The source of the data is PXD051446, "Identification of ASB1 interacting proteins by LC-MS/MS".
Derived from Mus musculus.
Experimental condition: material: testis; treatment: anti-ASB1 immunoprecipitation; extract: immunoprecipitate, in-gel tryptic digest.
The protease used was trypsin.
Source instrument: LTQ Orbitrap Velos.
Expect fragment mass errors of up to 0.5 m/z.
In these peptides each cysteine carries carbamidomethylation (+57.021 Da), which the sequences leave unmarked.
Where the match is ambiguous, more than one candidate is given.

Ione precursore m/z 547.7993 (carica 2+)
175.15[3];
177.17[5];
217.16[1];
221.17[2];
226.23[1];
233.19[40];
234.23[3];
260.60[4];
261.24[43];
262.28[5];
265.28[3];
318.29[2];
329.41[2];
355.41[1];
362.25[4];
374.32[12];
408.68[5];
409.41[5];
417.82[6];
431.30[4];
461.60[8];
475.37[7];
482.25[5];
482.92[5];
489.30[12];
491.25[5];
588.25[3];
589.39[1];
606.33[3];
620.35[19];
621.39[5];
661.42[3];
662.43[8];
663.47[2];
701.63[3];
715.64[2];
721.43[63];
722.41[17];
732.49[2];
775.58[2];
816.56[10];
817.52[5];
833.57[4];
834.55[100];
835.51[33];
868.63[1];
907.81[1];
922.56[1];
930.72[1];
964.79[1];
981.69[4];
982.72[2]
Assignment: LFLTMDNLK, secure
Elemental formula: C50H83N11O14S
Monoisotopic mass: 1093.5842 Da
Mass error: -0.1 ppm
Matched intensity: 71%
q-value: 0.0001
Protein match: Cation channel sperm-associated auxiliary subunit beta (Catsperb, A2RTF1)
Residues: 49-57
Precursor neutral mass: 1093.584 Da
Stretches of unproven order: D6-K9
Assignments: 834.55 [y7], 721.43 [y6], 261.24 [b2], 233.19 [a2], 620.35 [y5], 722.41 [y6 13C], 374.32 [y3 or b3], 489.30 [y4], 816.56 [y7-H2O], 475.37 [b4], 417.82 [y7++], 621.39 [y5 13C], 491.25 [y8++], 981.69 [y8], 606.33 [b5], 982.72 [y8 13C]